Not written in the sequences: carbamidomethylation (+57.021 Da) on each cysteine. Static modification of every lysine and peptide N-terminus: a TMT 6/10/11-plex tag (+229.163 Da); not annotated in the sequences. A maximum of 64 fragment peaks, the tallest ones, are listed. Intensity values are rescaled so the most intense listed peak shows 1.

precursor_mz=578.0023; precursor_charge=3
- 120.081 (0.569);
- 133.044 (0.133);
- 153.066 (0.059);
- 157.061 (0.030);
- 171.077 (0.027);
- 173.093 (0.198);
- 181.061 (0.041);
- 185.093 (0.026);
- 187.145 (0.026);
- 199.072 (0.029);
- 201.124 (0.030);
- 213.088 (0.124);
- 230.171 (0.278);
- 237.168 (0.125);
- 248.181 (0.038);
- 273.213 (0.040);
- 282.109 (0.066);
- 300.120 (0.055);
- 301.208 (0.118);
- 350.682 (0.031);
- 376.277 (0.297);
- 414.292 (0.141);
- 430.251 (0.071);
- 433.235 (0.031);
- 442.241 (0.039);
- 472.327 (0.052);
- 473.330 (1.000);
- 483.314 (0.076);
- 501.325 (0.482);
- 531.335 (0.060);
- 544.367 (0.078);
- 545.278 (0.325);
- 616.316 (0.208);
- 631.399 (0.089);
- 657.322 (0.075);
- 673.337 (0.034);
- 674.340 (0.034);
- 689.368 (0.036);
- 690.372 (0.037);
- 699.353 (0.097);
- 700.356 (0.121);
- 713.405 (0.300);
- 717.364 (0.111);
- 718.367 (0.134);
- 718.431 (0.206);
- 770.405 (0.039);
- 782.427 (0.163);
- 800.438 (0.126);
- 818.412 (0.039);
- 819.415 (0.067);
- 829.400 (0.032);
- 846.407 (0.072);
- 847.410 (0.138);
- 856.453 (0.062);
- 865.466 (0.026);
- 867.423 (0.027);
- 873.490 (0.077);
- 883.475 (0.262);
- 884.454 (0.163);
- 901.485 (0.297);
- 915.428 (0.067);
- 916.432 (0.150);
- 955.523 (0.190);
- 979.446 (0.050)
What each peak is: internal SP (185.093), internal LS (201.124), internal PN(+0.98) (213.088), intact tag (230.171), y2(2+) (237.168), a1 (273.213), internal SPN(+0.98)-H2O (282.109), internal SPN(+0.98) (300.120), b1 (301.208), y1 (376.277), b2 (414.292), y2 (473.330), b3-H2O (483.314), b3 (501.325), y3 (544.367), y4 (631.399), b5 (713.405), y5 (718.431), b6-H2O (782.427), b6 (800.438), a7 (873.490), b7-H2O (883.475), b7-NH3 (884.454), b7 (901.485)
Best candidate: ALSPN(+0.98)STISSAPK (99%)
Modified residues: deamidation on N5; Precursor error: +1.8 ppm; Explained intensity: 56%; Protein match: SUN domain-containing protein 2 (Sun2, Q8BJS4); Residues: 646-658; Precursor neutral mass: 1730.985 Da; Residues the ladder does not order: P4-N5

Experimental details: The origin of the sample is Mus musculus. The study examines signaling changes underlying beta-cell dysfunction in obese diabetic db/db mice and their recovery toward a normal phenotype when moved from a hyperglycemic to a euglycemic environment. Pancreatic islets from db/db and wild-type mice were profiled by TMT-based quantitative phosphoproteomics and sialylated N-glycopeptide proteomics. The sample: strain: C57BL/6J; material: pancreatic islets.